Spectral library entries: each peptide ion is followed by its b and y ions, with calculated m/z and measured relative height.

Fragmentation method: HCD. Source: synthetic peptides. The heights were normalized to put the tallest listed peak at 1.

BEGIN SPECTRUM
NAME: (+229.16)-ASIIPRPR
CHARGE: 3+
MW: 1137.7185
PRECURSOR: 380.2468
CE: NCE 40
peak_mz  Int.  Ion
175.119  0.65  y(1)
263.166  0.11  y(4)++
272.172  0.30  y(2)
301.207  0.19  b(1)
319.708  0.02  y(5)++
388.239  1.00  b(2)
419.767  0.09  y(7)++
428.273  0.02  y(3)
434.284  0.02  b(6)++
482.811  0.03  b(7)++
501.323  0.46  b(3)
525.326  0.25  y(4)
614.407  0.05  b(4)
638.410  0.06  y(5)
751.494  0.02  y(6)
838.526  0.04  y(7)
END SPECTRUM

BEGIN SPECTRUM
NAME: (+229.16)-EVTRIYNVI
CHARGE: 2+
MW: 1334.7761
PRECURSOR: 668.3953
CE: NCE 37
peak_mz  Int.  Ion
132.102  0.08  y(1)
231.170  0.20  y(2)
358.219  0.44  b(4)++
359.213  0.41  b(1)
414.761  0.04  b(5)++
458.281  0.58  b(2)
496.292  0.19  b(6)++
553.314  1.00  b(7)++
559.329  0.19  b(3)
602.848  0.61  b(8)++
777.462  0.05  y(6)
878.509  0.27  y(7)
977.578  0.30  y(8)
1105.620  0.15  b(7)
END SPECTRUM

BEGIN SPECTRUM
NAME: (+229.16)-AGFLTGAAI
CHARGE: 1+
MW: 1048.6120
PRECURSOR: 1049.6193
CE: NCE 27
peak_mz  Int.  Ion
301.207  0.19  b(1)
358.229  0.12  b(2)
432.245  0.02  y(5)
505.297  0.53  b(3)
545.329  0.02  y(6)
618.381  0.80  b(4)
719.429  0.66  b(5)
749.419  0.02  y(8)
776.450  0.42  b(6)
847.488  1.00  b(7)
918.525  0.90  b(8)
END SPECTRUM

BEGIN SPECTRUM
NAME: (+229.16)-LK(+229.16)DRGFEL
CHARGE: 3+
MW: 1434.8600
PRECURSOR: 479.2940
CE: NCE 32
peak_mz  Int.  Ion
132.102  0.44  y(1)
261.145  0.04  y(2)
343.254  0.04  b(1)
350.760  0.11  b(2)++
408.273  1.00  b(3)++
486.324  0.09  b(4)++
547.314  0.17  y(7)++
588.369  0.04  b(6)++
621.336  0.36  y(5)
652.890  0.16  b(7)++
736.362  0.05  y(6)
END SPECTRUM

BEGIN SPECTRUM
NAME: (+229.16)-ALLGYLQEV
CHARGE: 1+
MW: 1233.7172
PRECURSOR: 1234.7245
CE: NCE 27
peak_mz  Int.  Ion
301.207  0.16  b(1)
375.187  0.06  y(3)
414.291  0.41  b(2)
527.375  0.65  b(3)
584.397  0.39  b(4)
747.460  0.92  b(5)
860.544  1.00  b(6)
934.524  0.09  y(8)
988.603  0.67  b(7)
1117.646  0.77  b(8)
END SPECTRUM

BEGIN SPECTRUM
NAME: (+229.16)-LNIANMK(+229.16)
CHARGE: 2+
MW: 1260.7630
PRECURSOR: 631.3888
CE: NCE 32
peak_mz  Int.  Ion
343.254  0.73  b(1)
376.276  0.55  y(1)
457.297  0.70  b(2)
460.265  0.03  y(6)++
507.316  0.31  y(2)
570.381  0.57  b(3)
621.359  0.52  y(3)
641.418  0.39  b(4)
692.396  0.99  y(4)
755.461  0.33  b(5)
805.480  0.37  y(5)
886.502  0.26  b(6)
919.523  1.00  y(6)
END SPECTRUM

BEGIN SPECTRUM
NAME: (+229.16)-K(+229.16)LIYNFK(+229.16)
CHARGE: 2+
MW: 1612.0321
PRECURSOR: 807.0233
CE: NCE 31
peak_mz  Int.  Ion
376.276  0.53  y(1)
523.344  0.67  y(2)
545.855  0.16  b(5)++
587.428  1.00  b(1)
637.387  0.35  y(3)
700.512  0.50  b(2)
800.450  0.74  y(4)
813.596  0.55  b(3)
913.534  0.52  y(5)
976.660  0.43  b(4)
1026.619  0.82  y(6)
1090.703  0.48  b(5)
1237.771  0.33  b(6)
END SPECTRUM

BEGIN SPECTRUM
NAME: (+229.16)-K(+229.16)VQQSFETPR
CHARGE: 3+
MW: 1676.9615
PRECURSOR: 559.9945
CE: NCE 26
peak_mz  Int.  Ion
175.119  0.10  y(1)
272.172  0.08  y(2)
294.218  0.13  b(1)++
343.752  0.19  b(2)++
373.219  0.38  y(3)
407.781  0.23  b(3)++
471.810  0.17  b(4)++
515.326  0.15  b(5)++
588.861  0.12  b(6)++
649.330  0.06  y(5)
653.382  1.00  b(7)++
703.906  0.62  b(8)++
736.362  0.11  y(6)
752.432  0.08  b(9)++
864.421  0.10  y(7)
992.480  0.08  y(8)
1091.548  0.05  y(9)
END SPECTRUM

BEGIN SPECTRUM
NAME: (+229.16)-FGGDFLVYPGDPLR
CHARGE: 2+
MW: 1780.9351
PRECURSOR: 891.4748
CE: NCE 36
peak_mz  Int.  Ion
175.119  0.16  y(1)
377.239  0.06  b(1)
385.256  1.00  y(3)
434.260  0.03  b(2)
491.282  0.02  b(3)
606.308  0.24  b(4)
654.357  0.06  y(6)
753.377  0.12  b(5)
817.420  0.04  y(7)
866.461  0.23  b(6)
916.489  0.03  y(8)
965.529  0.23  b(7)
1029.573  0.02  y(9)
1128.593  0.12  b(8)
1176.641  0.08  y(10)
1397.694  0.11  b(11)
1405.711  0.04  y(13)
1607.831  0.01  b(13)
END SPECTRUM

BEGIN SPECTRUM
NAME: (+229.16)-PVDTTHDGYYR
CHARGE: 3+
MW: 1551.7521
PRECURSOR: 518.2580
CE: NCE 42
peak_mz  Int.  Ion
175.119  0.33  y(1)
327.223  0.03  b(1)
338.182  0.08  y(2)
405.680  0.26  y(6)++
426.291  0.32  b(2)
440.740  0.03  b(6)++
456.204  0.02  y(7)++
498.253  0.10  b(7)++
501.246  0.04  y(3)
526.764  0.07  b(8)++
541.318  1.00  b(3)
558.267  0.95  y(4)
642.366  0.33  b(4)
673.294  0.70  y(5)
743.414  0.22  b(5)
810.353  0.17  y(6)
911.401  0.04  y(7)
1012.448  0.03  y(8)
1127.475  0.03  y(9)
1226.544  0.02  y(10)
END SPECTRUM

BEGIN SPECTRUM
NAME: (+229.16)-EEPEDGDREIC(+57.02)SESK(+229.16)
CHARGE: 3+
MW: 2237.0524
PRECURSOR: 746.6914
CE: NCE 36
peak_mz  Int.  Ion
359.213  0.16  b(1)
376.276  0.09  y(1)
463.308  0.17  y(2)
488.255  0.36  b(2)
579.267  0.09  b(8)++
585.308  0.01  b(3)
592.350  0.07  y(3)
619.324  0.36  y(8)++
643.789  0.04  b(9)++
679.382  0.14  y(4)
700.331  0.03  b(10)++
705.348  1.00  y(10)++
714.351  0.16  b(4)
762.862  0.16  y(11)++
780.346  0.01  b(11)++
823.862  0.01  b(12)++
827.383  0.01  y(12)++
829.378  0.49  b(5)
839.413  0.20  y(5)
875.909  0.41  y(13)++
886.399  0.03  b(6)
888.383  0.07  b(13)++
940.431  0.13  y(14)++
952.497  0.09  y(6)
1001.426  0.17  b(7)
1081.540  0.10  y(7)
END SPECTRUM